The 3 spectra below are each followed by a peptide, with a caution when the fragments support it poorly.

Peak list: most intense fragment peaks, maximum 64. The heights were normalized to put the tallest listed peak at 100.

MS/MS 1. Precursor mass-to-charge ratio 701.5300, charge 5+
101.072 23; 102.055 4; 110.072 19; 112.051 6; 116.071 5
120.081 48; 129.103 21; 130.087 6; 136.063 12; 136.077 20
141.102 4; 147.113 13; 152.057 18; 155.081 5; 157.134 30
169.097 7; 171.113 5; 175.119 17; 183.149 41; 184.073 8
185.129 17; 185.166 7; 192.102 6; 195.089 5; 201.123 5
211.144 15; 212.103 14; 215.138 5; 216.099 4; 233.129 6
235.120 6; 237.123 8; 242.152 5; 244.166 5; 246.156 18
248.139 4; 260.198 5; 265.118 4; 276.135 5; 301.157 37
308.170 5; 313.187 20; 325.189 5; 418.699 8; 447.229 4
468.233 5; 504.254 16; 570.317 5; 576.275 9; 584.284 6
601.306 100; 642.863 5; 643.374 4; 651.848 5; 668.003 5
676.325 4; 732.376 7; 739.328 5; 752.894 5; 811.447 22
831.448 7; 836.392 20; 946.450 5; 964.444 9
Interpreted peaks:
y1 175.119
y2 246.156
y4 447.229
y5 504.254
y6 601.306
y6^2 301.157
y8 811.447
b2 185.129
b3 313.187
y6-NH3 584.284
y19-NH3^2 946.450
a2 157.134
internal-PA-CO 141.102
internal-PG 155.081
internal-PA 169.097
internal-PI-CO 183.149
internal-PI 211.144
internal-IT 215.138
internal-AGS 216.099
internal-PH 235.120
internal-IQ 242.152
internal-QF-CO 248.139
internal-QF 276.135
immonium Q 101.072
immonium E 102.055
immonium H 110.072
immonium F 120.081
Interpretation: AIQFGFDES(ph)PAITHST(ph)PHAAGSVPIPIPGSNAR as its M+1 isotope - outside chance; alternatively AIQFGFDES(ph)PAITHSTPHAAGS(ph)VPIPIPGSNAR as its M+1 isotope - outside chance; alternatively AIQFGFDES(ph)PAITHS(ph)TPHAAGSVPIPIPGSNAR as its M+1 isotope - outside chance; alternatively AIQFGFDES(ph)PAIT(ph)HSTPHAAGSVPIPIPGSNAR as its M+1 isotope - outside chance
The fragments leave the site open.

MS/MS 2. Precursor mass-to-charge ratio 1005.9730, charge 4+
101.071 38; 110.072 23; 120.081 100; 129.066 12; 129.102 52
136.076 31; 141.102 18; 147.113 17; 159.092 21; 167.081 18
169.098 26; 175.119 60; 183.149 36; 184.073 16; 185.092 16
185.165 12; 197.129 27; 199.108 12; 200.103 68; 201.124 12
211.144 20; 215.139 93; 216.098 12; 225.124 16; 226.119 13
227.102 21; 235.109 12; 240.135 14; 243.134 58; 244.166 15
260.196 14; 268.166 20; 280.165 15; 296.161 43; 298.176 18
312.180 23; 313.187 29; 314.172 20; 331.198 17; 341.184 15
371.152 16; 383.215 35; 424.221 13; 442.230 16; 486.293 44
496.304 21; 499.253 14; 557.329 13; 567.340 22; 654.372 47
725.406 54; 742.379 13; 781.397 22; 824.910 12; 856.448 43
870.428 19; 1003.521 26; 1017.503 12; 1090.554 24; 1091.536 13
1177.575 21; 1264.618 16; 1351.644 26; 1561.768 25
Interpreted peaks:
y1 175.119
y2 312.180
y3 383.215
y4 496.304
y5 567.340
y6 654.372
y7 725.406
y8 856.448
y9 1003.521
y10 1090.554
y11 1177.575
y12 1264.618
y13 1351.644
y15 1561.768
y15^2 781.397
y16^2 824.910
b2 243.134
b3 314.172
b4 442.230
b2-H2O 225.124
b3-H2O 296.161
b4-H2O 424.221
a2 215.139
internal-SP-H2O 167.081
internal-PI-CO 183.149
internal-SP 185.092
internal-PT 199.108
internal-AQ 200.103
internal-IS 201.124
internal-PI 211.144
internal-QS 216.098
internal-QP 226.119
internal-FS 235.109
internal-SPI-H2O 280.165
internal-SPI 298.176
internal-IAQ 313.187
internal-PTGDK 499.253
immonium Q 101.071
immonium H 110.072
immonium F 120.081
Interpretation: EIAQPTGDKT(ph)AAQFSVSPSTFQSPISSSSFMASALAHR as its M+1 isotope - outside chance; alternatively EIAQPTGDKTAAQFSVS(ph)PSTFQSPISSSSFMASALAHR as its M+1 isotope - outside chance; alternatively EIAQPTGDKT(ph)AAQ(deam)FSVSPSTFQSPISSSSFMASALAHR - outside chance; alternatively EIAQPT(ph)GDKTAAQFSVSPSTFQSPISSSSFMASALAHR as its M+1 isotope - outside chance

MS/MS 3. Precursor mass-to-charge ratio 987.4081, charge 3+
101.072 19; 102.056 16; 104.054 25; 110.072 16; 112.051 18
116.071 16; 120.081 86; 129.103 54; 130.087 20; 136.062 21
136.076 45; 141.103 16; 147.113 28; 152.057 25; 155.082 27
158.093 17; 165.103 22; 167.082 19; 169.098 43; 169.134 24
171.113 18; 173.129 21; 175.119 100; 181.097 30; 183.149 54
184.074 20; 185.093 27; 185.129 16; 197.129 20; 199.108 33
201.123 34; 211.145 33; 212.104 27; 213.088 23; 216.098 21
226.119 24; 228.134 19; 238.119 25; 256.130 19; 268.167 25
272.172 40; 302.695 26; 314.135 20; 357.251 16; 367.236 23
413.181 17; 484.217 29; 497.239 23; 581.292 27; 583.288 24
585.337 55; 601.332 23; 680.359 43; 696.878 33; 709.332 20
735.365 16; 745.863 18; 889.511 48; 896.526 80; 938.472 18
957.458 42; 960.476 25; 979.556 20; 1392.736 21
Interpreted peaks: no ion series assigned
Interpretation: unassigned

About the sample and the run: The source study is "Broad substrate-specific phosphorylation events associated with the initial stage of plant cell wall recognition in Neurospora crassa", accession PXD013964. Material from Neurospora crassa was analysed. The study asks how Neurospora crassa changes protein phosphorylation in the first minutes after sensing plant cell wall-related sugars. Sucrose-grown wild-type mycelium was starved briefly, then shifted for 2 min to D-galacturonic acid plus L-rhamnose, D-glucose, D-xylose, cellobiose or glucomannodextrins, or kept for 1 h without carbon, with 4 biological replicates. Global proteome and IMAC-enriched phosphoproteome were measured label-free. Digestion protease: trypsin. The measurements were made on Q Exactive.